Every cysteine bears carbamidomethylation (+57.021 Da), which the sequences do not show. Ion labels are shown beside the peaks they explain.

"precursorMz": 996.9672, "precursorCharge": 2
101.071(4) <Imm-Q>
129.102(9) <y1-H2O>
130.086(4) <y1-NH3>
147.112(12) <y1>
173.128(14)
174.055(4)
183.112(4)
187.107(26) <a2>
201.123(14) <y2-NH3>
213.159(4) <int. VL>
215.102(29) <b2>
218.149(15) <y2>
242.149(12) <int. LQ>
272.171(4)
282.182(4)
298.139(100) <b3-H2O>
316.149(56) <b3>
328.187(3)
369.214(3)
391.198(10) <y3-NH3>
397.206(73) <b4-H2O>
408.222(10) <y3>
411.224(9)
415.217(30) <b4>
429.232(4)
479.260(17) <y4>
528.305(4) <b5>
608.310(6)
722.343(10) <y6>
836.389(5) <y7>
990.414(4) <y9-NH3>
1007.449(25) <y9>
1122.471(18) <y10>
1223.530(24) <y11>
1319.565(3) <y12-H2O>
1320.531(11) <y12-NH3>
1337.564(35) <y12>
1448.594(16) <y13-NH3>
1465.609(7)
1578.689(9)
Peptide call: DVTVLQNTDGNNNEAW[Trp->Kynurenin]AK
Posterior probability: 0.90
Mods: oxidation to kynurenine on W16
Calculated monoisotopic mass: 1991.9185 Da
Precursor mass error: +0.7 ppm
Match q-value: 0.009
Species: Homo sapiens
Neutral mass: 1991.920 Da

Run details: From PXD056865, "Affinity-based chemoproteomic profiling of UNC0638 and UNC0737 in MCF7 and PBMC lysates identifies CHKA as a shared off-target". Organism: Homo sapiens. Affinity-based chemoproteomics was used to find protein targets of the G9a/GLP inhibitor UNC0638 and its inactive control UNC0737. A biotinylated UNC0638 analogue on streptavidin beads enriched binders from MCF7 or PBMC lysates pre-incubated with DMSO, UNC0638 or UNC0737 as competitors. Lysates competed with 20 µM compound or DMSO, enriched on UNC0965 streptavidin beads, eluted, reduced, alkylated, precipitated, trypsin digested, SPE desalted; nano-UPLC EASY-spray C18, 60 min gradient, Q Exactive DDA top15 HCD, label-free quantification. The sample: strain: peripheral blood mononuclear cells; material: whole cell lysate; extract: affinity pull-down on immobilised UNC0965 (biotinylated UNC0638). The enzyme used for digestion was trypsin. Instrument of acquisition: Q Exactive. Peaks come from MaxQuant's processed lists, in which most multiply charged fragments are given as 1+.